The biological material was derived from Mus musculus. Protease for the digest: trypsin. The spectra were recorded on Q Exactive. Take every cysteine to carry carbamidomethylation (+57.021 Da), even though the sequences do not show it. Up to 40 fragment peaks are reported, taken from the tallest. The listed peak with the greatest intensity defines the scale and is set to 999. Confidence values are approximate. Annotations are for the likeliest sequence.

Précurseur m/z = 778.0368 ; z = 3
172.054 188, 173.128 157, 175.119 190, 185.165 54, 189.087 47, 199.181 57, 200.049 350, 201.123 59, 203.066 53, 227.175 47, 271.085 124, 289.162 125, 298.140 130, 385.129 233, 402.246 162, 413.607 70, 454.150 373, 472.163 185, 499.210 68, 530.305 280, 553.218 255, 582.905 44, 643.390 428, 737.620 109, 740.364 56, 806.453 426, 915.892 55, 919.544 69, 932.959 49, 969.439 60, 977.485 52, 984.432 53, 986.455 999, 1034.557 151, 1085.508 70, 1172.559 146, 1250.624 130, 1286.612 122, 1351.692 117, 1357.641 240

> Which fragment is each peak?
y1 +R at 175.119; y2 +N at 289.162; y3 +L at 402.246; y4 +Q at 530.305; y5 +L at 643.390; y6 +Y at 806.453; y7 +L at 919.544; y8 +D at 1034.557; y10 +SE at 1250.624; y11 +T at 1351.692; b2 +DS at 203.066; b3-H2O at 298.140

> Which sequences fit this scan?
DSISTM(ox)SDKTSEDLYLQLNR
Estimated confidence: 0.99